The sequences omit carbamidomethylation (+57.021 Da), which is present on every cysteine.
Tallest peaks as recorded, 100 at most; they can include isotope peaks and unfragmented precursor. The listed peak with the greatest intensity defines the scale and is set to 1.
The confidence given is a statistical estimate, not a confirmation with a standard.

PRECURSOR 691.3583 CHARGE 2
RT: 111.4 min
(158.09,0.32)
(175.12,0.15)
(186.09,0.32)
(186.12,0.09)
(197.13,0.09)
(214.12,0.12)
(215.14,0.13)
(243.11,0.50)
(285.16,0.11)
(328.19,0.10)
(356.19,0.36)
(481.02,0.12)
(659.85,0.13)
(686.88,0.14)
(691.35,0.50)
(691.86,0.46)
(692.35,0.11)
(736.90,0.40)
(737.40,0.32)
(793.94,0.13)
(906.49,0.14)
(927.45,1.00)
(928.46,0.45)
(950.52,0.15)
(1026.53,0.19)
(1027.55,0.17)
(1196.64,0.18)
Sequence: NAGLVPAVVYGGDK + a sodium ion in place of a proton (+21.982 Da) (site open)
Probability: 40%
Peak annotations: 158.09: a2 | 186.09: b2 | 197.13: int(VP) | 243.11: b3 | 356.19: b4 | 927.45: y9 | 1026.53: y10 | 1196.64: y12

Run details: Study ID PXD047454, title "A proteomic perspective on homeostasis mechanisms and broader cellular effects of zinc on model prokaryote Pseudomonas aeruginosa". The specimen is from Pseudomonas aeruginosa PAO1. The sample: material: cells; medium: M9 minimal medium; time: 16 h (mid-log phase). Digestion enzyme: trypsin. For these measurements the instrument was Q Exactive.